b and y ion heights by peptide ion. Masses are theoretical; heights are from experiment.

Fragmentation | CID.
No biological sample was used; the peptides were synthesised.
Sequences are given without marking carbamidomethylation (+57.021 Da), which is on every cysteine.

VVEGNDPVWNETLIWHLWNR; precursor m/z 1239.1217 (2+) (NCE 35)
385.208 <2>(b4) 475.241 <122>(y3) 499.251 <13>(b5) 588.325 <173>(y4)
614.278 <103>(b6) 684.365 <3>(y10²⁺) 711.331 <21>(b7) 725.384 <454>(y5)
741.386 <11>(y11²⁺) 810.399 <72>(b8) 834.426 <64>(y12²⁺) 883.960 <10>(y13²⁺)
911.464 <985>(y6) 932.486 <999>(y14²⁺) 990.000 <38>(y15²⁺) 996.479 <47>(b9)
1024.547 <400>(y7) 1047.021 <28>(y16²⁺) 1075.532 <297>(y17²⁺) 1110.521 <40>(b10)
1137.632 <156>(y8) 1140.053 <95>(y18²⁺) 1189.587 <17>(y19²⁺) 1239.564 <1>(b11)
1340.612 <12>(b12) 1367.722 <139>(y10) 1453.696 <48>(b13) 1481.765 <236>(y11)
1566.780 <103>(b14) 1667.844 <237>(y12) 1752.859 <31>(b15) 1766.912 <16>(y13)
1863.965 <345>(y14) 1889.918 <71>(b16) 1978.992 <9>(y15)

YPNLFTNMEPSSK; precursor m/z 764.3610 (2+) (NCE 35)
234.145 <54>(y2) 261.123 <108>(b2) 321.177 <39>(y3) 375.166 <158>(b3)
418.230 <716>(y4) 447.205 <44>(y8²⁺) 488.250 <156>(b4) 520.740 <28>(y9²⁺)
547.272 <135>(y5) 577.282 <211>(y10²⁺) 634.303 <105>(y11²⁺) 635.319 <172>(b5)
678.313 <130>(y6) 682.829 <704>(y12²⁺) 792.356 <222>(y7) 850.409 <37>(b7)
893.403 <532>(y8) 981.450 <31>(b8) 1040.472 <999>(y9) 1110.492 <364>(b9)
1153.556 <307>(y10) 1207.545 <28>(b10) 1267.599 <286>(y11) 1294.577 <20>(b11)
1364.651 <13>(y12) 1381.609 <98>(b12)

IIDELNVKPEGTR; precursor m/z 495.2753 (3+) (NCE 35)
167.098 <1>(y3²⁺) 175.119 <3>(y1) 227.175 <530>(b2) 276.167 <1>(y2)
280.145 <95>(y5²⁺) 333.188 <27>(y3) 342.202 <66>(b3) 344.193 <90>(y6²⁺)
393.727 <29>(y7²⁺) 450.749 <120>(y8²⁺) 462.231 <10>(y4) 463.271 <49>(b8²⁺)
471.245 <51>(b4) 507.291 <234>(y9²⁺) 511.798 <1>(b9²⁺) 559.283 <199>(y5)
571.812 <192>(y10²⁺) 576.319 <5>(b10²⁺) 584.329 <29>(b5) 604.830 <1>(b11²⁺)
655.354 <1>(b12²⁺) 685.867 <999>(y12²⁺) 687.378 <135>(y6) 698.372 <15>(b6)
786.447 <8>(y7) 797.440 <73>(b7) 900.490 <4>(y8) 925.535 <25>(b8)
1013.574 <1>(y9) 1208.652 <1>(b11)

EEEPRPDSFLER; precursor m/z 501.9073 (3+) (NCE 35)
175.119 <7>(y1) 209.126 <19>(y3²⁺) 259.092 <6>(b2) 282.661 <33>(y4²⁺)
304.162 <72>(y2) 321.148 <1>(b5²⁺) 326.177 <16>(y5²⁺) 383.690 <9>(y6²⁺)
388.135 <11>(b3) 417.246 <166>(y3) 427.188 <2>(b7²⁺) 432.217 <79>(y7²⁺)
470.704 <2>(b8²⁺) 485.188 <5>(b4) 510.267 <52>(y8²⁺) 544.238 <1>(b9²⁺)
558.793 <999>(y9²⁺) 564.314 <33>(y4) 600.780 <1>(b10²⁺) 623.315 <210>(y10²⁺)
641.289 <1>(b5) 651.346 <20>(y5) 665.302 <3>(b11²⁺) 687.836 <4>(y11²⁺)
766.373 <4>(y6) 863.426 <28>(y7) 1087.469 <1>(b9)

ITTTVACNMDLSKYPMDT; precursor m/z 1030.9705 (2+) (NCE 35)
366.133 <21>(y3) 417.234 <3>(b4) 463.186 <528>(y4) 516.303 <22>(b5)
535.247 <18>(y9²⁺) 587.340 <51>(b6) 600.767 <19>(y10²⁺) 626.249 <250>(y5)
718.350 <23>(b13²⁺) 737.804 <80>(y12²⁺) 747.371 <60>(b7) 754.344 <209>(y6)
773.323 <64>(y13²⁺) 799.881 <66>(b14²⁺) 841.376 <306>(y7) 848.408 <113>(b15²⁺)
861.413 <29>(b8) 873.381 <45>(y15²⁺) 913.928 <201>(b16²⁺) 923.905 <106>(y16²⁺)
954.460 <170>(y8) 971.441 <273>(b17²⁺) 974.428 <140>(y17²⁺) 992.454 <51>(b9)
1069.487 <61>(y9) 1107.481 <110>(b10) 1200.527 <78>(y10) 1220.565 <105>(b11)
1307.597 <84>(b12) 1314.570 <72>(y11) 1435.692 <278>(b13) 1474.601 <145>(y12)
1545.638 <105>(y13) 1598.755 <999>(b14) 1644.707 <20>(y14) 1745.754 <5>(y15)
1826.849 <6>(b16)

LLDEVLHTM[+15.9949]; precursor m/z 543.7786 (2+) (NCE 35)
166.053 <12>(y1) 227.175 <228>(b2) 259.126 <1>(y4²⁺) 267.101 <60>(y2)
342.202 <81>(b3) 373.181 <1>(y6²⁺) 404.160 <211>(y3) 430.695 <19>(y7²⁺)
461.256 <7>(b8²⁺) 471.245 <55>(b4) 487.237 <60>(y8²⁺) 517.244 <238>(y4)
570.313 <117>(b5) 616.312 <101>(y5) 683.397 <102>(b6) 745.355 <110>(y6)
820.456 <73>(b7) 860.382 <999>(y7) 921.504 <30>(b8) 973.466 <42>(y8)

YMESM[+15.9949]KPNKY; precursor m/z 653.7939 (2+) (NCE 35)
295.111 <476>(b2) 310.176 <128>(y2) 398.705 <54>(y6²⁺) 424.154 <281>(b3)
424.219 <281>(y3) 442.188 <90>(b7²⁺) 442.221 <90>(y7²⁺) 499.210 <14>(b8²⁺)
506.742 <504>(y8²⁺) 511.186 <100>(b4) 521.272 <587>(y4) 563.257 <776>(b9²⁺)
572.262 <999>(y9²⁺) 649.367 <2>(y5) 658.221 <74>(b5) 786.316 <214>(b6)
796.402 <176>(y6) 883.369 <638>(b7) 883.434 <638>(y7) 997.412 <160>(b8)
1012.477 <766>(y8) 1125.507 <35>(b9) 1143.517 <47>(y9)

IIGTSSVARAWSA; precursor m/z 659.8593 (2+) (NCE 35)
227.175 <136>(b2) 284.197 <36>(b3) 331.174 <2>(y6²⁺) 363.166 <114>(y3)
385.245 <72>(b4) 424.225 <10>(y8²⁺) 434.203 <59>(y4) 443.261 <25>(b9²⁺)
472.277 <50>(b5) 478.780 <81>(b10²⁺) 518.265 <24>(y10²⁺) 546.775 <125>(y11²⁺)
559.309 <183>(b6) 571.819 <804>(b11²⁺) 590.305 <368>(y5) 603.317 <125>(y12²⁺)
615.336 <999>(b12²⁺) 729.414 <81>(b8) 760.410 <195>(y7) 847.442 <310>(y8)
885.515 <363>(b9) 934.474 <311>(y9) 956.552 <558>(b10) 1035.522 <79>(y10)
1092.543 <762>(y11) 1142.632 <566>(b11) 1205.627 <13>(y12) 1229.664 <8>(b12)

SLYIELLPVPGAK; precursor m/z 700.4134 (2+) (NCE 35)
201.123 <2>(b2) 218.150 <4>(y2) 275.171 <11>(y3) 341.218 <1>(y7²⁺)
364.187 <72>(b3) 372.224 <418>(y4) 397.760 <2>(y8²⁺) 462.282 <1>(y9²⁺)
471.293 <12>(y5) 477.271 <49>(b4) 568.345 <999>(y6) 600.355 <71>(y11²⁺)
606.313 <80>(b5) 681.429 <321>(y7) 719.397 <166>(b6) 794.513 <164>(y8)
832.482 <527>(b7) 923.556 <181>(y9) 929.534 <12>(b8) 1028.603 <289>(b9)
1036.640 <61>(y10) 1125.655 <4>(b10) 1182.677 <3>(b11) 1199.703 <13>(y11)
1253.714 <16>(b12)